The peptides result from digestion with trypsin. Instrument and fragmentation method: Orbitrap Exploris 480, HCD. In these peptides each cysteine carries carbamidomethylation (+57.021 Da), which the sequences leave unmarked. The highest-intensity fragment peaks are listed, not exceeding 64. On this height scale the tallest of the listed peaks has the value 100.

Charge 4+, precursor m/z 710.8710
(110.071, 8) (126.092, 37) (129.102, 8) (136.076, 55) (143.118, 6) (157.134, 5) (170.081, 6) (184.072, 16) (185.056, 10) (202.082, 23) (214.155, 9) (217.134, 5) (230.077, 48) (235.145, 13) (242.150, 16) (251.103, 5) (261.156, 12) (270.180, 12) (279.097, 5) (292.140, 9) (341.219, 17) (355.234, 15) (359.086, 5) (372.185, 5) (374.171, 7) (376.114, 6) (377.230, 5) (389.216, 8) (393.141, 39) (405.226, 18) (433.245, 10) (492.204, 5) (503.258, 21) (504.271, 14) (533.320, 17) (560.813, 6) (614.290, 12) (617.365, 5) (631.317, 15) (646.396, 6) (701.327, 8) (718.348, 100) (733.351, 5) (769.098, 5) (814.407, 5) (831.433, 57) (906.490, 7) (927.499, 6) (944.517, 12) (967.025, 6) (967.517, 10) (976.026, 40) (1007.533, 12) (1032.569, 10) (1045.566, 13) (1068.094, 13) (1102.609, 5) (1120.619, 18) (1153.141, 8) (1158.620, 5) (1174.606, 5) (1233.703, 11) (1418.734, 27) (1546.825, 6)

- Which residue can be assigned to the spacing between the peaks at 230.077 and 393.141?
  The two peaks differ by 163.064; this matches tyrosine (Y), residue mass 163.063.

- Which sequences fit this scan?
  #1 NDYVK(+86.00)ALPGHLKPFETLLSQNQGGK [0.99]

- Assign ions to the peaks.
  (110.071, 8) [Imm-H] (126.092, 37) [none] (129.102, 8) [y1-H2O+] (136.076, 55) [Imm-Y] (143.118, 6) [none] (157.134, 5) [none] (170.081, 6) [none] (184.072, 16) [none] (185.056, 10) [none] (202.082, 23) [a2+] (214.155, 9) [none] (217.134, 5) [none] (230.077, 48) [b2+] (235.145, 13) [none] (242.150, 16) [none] (251.103, 5) [DY-CO internal] (261.156, 12) [y3+] (270.180, 12) [none] (279.097, 5) [DY internal] (292.140, 9) [PGH internal] (341.219, 17) [none] (355.234, 15) [none] (359.086, 5) [none] (372.185, 5) [y4-NH3+] (374.171, 7) [PFE internal] (376.114, 6) [b3-NH3+] (377.230, 5) [none] (389.216, 8) [y4+] (393.141, 39) [b3+] (405.226, 18) [LPGH internal] (433.245, 10) [none] (492.204, 5) [none] (503.258, 21) [y5+] (504.271, 14) [none] (533.320, 17) [PGHLK internal] (560.813, 6) [none] (614.290, 12) [y6-NH3+] (617.365, 5) [none] (631.317, 15) [y6+] (646.396, 6) [none] (701.327, 8) [y7-NH3+] (718.348, 100) [y7+] (733.351, 5) [none] (769.098, 5) [none] (814.407, 5) [y8-NH3+] (831.433, 57) [y8+] (906.490, 7) [none] (927.499, 6) [y17++] (944.517, 12) [y9+] (967.025, 6) [y18-H2O++] (967.517, 10) [y18-NH3++] (976.026, 40) [y18++] (1007.533, 12) [none] (1032.569, 10) [y19++] (1045.566, 13) [y10+] (1068.094, 13) [y20++] (1102.609, 5) [none] (1120.619, 18) [none] (1153.141, 8) [none] (1158.620, 5) [none] (1174.606, 5) [y11+] (1233.703, 11) [none] (1418.734, 27) [y13+] (1546.825, 6) [y14+]

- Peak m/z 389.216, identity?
  Peak at m/z 389.216, assigned y4+: the last 4 residues (QGGK), charge 1+.